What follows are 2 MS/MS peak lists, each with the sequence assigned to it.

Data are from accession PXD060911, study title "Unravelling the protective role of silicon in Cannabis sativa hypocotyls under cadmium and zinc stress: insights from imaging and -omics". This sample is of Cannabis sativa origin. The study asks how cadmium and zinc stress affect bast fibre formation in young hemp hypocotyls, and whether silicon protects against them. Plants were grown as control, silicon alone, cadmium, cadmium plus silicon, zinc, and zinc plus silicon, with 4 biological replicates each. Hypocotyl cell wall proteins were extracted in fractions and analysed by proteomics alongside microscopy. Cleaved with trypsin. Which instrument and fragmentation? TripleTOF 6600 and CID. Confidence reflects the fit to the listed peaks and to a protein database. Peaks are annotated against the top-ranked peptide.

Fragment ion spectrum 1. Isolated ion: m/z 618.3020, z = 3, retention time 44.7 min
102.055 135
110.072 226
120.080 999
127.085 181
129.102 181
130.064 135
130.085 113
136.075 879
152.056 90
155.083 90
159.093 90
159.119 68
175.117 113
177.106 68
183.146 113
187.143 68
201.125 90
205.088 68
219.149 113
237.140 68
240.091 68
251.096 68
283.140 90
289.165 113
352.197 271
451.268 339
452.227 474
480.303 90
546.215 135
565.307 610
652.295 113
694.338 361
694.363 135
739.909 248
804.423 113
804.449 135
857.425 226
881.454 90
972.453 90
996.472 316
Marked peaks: 120.080 is immonium F | 136.075 is immonium Y | 565.307 is y4 | 452.227 is y3 | 451.268 is b4 | 996.472 is b9 | 352.197 is b3 | 110.072 is immonium H | 857.425 is y6 | 102.055 is immonium E | 694.363 is y5 | 175.117 is y1 | 289.165 is y2 | 881.454 is b8 | 972.453 is y7 | 187.143 is a2
Top hit: TIHVPEGFDYELYNR (prob. 99%)

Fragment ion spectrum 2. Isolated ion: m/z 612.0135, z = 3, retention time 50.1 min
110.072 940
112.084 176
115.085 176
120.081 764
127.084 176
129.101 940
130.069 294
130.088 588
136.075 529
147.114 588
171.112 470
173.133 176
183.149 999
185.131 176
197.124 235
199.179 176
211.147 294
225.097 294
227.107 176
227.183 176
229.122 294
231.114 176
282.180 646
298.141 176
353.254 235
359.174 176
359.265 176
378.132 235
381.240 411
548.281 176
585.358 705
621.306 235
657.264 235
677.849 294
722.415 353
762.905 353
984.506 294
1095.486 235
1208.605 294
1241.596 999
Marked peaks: 1241.596 is y11 | 110.072 is immonium H | 129.101 is y1-H2O | 120.081 is immonium F | 585.358 is y5 | 282.180 is internal PLA | 130.088 is y1-NH3 | 147.114 is y1 | 171.112 is internal AV | 722.415 is y6 | 762.905 is y14^2 | 677.849 is y12^2 | 984.506 is y8 | 197.124 is b2 | 621.306 is y11^2 | 359.265 is y3 | 548.281 is y9-H2O^2
Top hit: VPLAVLGAEFDHPEIVK (prob. 99%)